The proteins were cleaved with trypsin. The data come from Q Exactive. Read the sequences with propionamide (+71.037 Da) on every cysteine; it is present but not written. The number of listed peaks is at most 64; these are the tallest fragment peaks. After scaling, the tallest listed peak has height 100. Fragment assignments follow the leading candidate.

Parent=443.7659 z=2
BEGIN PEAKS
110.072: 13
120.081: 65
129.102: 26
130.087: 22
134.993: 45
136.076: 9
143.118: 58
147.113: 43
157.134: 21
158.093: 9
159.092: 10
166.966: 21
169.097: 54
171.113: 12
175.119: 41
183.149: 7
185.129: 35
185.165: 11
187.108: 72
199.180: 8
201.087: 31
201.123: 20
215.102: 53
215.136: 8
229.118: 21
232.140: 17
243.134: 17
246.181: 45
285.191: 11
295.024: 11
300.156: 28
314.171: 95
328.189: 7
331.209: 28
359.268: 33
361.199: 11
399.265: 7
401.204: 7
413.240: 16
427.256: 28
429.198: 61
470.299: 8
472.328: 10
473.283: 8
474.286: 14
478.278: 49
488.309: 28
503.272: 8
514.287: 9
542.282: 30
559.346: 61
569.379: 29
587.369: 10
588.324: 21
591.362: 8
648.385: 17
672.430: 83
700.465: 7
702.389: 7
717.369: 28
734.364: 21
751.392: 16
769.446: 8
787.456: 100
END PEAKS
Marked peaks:
mz,ion
147.113,y1 +K
246.181,y2 +V
359.268,y3 +L
488.309,y4 +E
559.346,y5 +A
672.430,y6 +L
787.456,y7 +D
215.102,b2 +VD
328.189,b3 +L
129.102,y1-H2O
130.087,y1-NH3
470.299,y4-H2O
769.446,y7-H2O
187.108,a2
300.156,int DLA
314.171,int LAE
413.240,int AELV
427.256,int LAEL
429.198,int DLAE
Candidate: VDLAELVK
Confidence: 99%
Also possible: none found
Molecular formula: C40H71N9O13
Mass error: +0.1 ppm
Share of listed intensity explained: 48%
Neutral mass: 885.517 Da